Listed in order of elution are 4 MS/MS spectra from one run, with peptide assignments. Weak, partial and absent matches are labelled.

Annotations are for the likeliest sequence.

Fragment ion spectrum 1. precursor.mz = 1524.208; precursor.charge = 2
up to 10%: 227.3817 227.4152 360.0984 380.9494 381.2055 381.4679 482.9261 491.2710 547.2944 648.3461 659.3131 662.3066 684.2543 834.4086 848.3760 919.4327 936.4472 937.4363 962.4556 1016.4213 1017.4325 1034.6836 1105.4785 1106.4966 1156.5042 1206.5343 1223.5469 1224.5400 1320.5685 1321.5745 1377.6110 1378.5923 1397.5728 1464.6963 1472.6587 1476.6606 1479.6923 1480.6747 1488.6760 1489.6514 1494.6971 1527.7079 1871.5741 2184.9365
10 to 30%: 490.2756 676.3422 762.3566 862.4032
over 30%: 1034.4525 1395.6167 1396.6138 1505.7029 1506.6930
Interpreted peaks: none
Likeliest peptide: no reliable match

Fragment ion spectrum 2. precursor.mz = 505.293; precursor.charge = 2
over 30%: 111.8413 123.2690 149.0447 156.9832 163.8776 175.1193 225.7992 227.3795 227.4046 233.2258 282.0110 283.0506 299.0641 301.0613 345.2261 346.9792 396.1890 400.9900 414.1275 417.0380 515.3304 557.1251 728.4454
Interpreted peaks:
y1 +R 175.1193
y3 +GI 345.2261
y5 +AV 515.3304
y8 +GGV 728.4454
b5 396.1890
Likeliest peptide: [Gln->pyro-Glu]-QGIGGVAVGIR
Match confidence: 0.90
Modified residues: cyclisation to pyroglutamate on the N-terminus
Formula: C44H76N14O13
Stretches of unproven order: Q1-I3, A7-V8, G9-I10

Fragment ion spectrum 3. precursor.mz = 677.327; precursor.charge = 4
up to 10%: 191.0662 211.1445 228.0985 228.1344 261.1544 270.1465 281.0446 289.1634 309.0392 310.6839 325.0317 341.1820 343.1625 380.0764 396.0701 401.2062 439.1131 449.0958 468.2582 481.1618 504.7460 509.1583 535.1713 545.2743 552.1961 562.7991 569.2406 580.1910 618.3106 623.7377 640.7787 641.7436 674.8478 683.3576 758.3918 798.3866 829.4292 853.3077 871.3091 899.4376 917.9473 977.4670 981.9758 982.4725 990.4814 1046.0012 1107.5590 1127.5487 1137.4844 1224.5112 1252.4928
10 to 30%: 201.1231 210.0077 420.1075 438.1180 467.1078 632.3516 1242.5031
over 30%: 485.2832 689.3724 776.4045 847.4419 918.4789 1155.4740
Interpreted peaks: none
Likeliest peptide: no reliable match

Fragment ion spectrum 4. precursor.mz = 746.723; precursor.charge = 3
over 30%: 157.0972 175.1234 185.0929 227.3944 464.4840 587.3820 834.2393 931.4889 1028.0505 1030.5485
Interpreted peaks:
y8 931.4889
y9 +V 1030.5485
b2 +SP 185.0929
a2 157.0972
Likeliest peptide: SPTGASQVMVHIVSNENLQVK
Match confidence: 0.60
Also possible: another sequence or form (0.40)

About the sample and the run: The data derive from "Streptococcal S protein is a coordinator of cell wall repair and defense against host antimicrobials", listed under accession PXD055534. In terms of species, the sample is from Streptococcus pneumoniae D39. The study examines how the conserved streptococcal S protein (Ess) coordinates cell wall repair and modification in Streptococcus pneumoniae. Proteins interacting with the S protein were identified by GFP-Trap pull-down of a GFP-Ess fusion strain compared with a strain expressing GFP alone as a negative control, followed by LC-MS/MS. Proteins were digested with trypsin. The peptides were measured on Orbitrap Exploris 480.